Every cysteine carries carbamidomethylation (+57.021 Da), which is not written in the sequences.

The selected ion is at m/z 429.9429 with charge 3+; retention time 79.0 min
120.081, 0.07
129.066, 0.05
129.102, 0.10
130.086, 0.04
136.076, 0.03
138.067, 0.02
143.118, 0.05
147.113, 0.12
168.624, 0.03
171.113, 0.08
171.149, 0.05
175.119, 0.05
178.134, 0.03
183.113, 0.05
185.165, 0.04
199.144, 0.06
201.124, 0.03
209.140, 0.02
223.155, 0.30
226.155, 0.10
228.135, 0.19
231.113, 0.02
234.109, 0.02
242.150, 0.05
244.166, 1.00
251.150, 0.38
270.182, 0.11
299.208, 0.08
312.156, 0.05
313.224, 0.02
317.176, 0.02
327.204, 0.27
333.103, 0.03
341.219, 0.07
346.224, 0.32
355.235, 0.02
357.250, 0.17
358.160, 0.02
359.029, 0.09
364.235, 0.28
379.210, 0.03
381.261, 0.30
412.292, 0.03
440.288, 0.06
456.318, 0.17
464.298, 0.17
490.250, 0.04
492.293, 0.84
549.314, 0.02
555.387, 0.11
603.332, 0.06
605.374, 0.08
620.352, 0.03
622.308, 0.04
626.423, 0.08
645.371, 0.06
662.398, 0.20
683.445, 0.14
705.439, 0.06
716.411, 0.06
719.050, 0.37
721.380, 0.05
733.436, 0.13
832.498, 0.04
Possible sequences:
1. HILQLGAVVIPK: confident
Theoretical neutral mass: 1286.8074 Da | Precursor mass error: -0.4 ppm | Bond coverage: 10 of 11 | Protein: NADP-dependent oxidoreductase domain-containing protein (g.21769, A0A1B6EW77) | Residues: 174-185
Peaks accounted for:
mz,ion
147.113,y1
244.166,y2
357.250,y3
456.318,y4
555.387,y5
626.423,y6
683.445,y7
251.150,b2
364.235,b3
492.293,b4
605.374,b5
662.398,b6
733.436,b7
832.498,b8
129.102,y1-H2O
130.086,y1-NH3
226.155,y2-H2O
346.224,b3-H2O
645.371,b6-NH3
716.411,b7-NH3
223.155,a2
464.298,a4
705.439,a7
129.066,GA internal
143.118,LG-CO internal
171.113,LG internal
171.149,VV-CO internal
199.144,VV internal
228.135,GAV internal
242.150,LQ internal
270.182,AVV internal
327.204,GAVV internal
341.219,LGAV internal
355.235,ILQ internal

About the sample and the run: Sample conditions: organism: Cuerna striata; material: spermatostyles (pooled from several males); extract: SDS-PAGE gel slice, in-gel tryptic digest; fraction: gel slice 3. Peptides were produced with trypsin as the protease. What were the spectra measured on? Orbitrap Fusion Lumos.